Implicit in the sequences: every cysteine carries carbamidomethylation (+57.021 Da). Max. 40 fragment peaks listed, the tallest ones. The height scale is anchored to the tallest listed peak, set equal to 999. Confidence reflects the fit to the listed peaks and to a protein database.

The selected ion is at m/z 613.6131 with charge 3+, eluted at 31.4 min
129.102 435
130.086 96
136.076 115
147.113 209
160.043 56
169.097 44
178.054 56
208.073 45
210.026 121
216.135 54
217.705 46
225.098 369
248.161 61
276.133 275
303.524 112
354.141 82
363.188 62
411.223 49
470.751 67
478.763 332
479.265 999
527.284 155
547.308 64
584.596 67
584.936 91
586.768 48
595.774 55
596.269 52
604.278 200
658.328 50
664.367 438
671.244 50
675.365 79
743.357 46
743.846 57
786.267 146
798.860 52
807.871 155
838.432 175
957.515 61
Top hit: SHEDMADSKYQALSEK
Match confidence: high
Precursor error: +1.2 ppm | Share of listed intensity explained: 39% | Backbone bonds with an ion: 9 of 15 | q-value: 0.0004 | Source protein: Oligopeptidase F (pepF, A0ABT6TJ53) | Position in protein: 80-95 | Neutral mass: 1837.817 Da | Order not fixed by the main ion series: S1-H2, D4-A6, S8-K9, A12-L13, S14-E15
Peak labels:
129.102 435 y1-H2O
130.086 96 y1-NH3
136.076 115 Y immonium
147.113 209 y1
160.043 56 ?
169.097 44 ?
178.054 56 ?
208.073 45 ?
210.026 121 ?
216.135 54 ?
217.705 46 ?
225.098 369 b2
248.161 61 ?
276.133 275 ?
303.524 112 ?
354.141 82 b3
363.188 62 y3
411.223 49 ?
470.751 67 ?
478.763 332 ?
479.265 999 ?
527.284 155 y9++
547.308 64 y5
584.596 67 ?
584.936 91 ?
586.768 48 ?
595.774 55 ?
596.269 52 ?
604.278 200 ?
658.328 50 ?
664.367 438 ?
671.244 50 b6
675.365 79 y6
743.357 46 ?
743.846 57 ?
786.267 146 b7
798.860 52 y14-H2O++
807.871 155 y14++
838.432 175 y7
957.515 61 ?

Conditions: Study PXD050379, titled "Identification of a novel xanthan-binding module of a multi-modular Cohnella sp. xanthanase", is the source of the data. Origin (species): Cohnella sp. The proteins had been digested by trypsin. Setup: Q Exactive HF, HCD.